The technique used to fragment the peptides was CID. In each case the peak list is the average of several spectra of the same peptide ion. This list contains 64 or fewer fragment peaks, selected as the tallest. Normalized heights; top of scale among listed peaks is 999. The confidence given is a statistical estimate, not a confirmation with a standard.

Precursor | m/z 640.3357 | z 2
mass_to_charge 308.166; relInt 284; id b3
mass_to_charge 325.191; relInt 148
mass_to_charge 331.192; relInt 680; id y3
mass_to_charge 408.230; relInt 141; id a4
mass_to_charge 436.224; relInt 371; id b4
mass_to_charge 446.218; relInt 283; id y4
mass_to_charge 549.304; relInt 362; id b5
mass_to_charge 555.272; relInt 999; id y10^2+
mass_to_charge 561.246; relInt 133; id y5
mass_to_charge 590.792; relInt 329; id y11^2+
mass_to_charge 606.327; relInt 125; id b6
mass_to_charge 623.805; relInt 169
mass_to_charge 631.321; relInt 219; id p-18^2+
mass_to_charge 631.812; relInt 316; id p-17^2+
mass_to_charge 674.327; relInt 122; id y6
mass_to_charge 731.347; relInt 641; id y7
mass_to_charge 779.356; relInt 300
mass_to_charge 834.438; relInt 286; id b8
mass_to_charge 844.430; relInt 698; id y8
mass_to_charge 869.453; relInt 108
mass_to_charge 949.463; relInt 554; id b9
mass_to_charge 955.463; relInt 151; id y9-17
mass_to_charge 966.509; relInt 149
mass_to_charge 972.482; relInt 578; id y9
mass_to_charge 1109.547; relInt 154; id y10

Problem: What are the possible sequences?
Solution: VAHQLGLDDPSK
Certainty: very strong, 99%

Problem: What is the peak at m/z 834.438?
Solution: The annotation at m/z 834.438 is b8, which stands for the first 8 residues (VAHQLGLD), charge 1+.

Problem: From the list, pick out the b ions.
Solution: b3, b4, b5, b6, b8 and b9.

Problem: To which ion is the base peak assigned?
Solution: You are looking at y10^2+ at m/z 555.272, which corresponds to the last 10 residues (HQLGLDDPSK), charge 2+.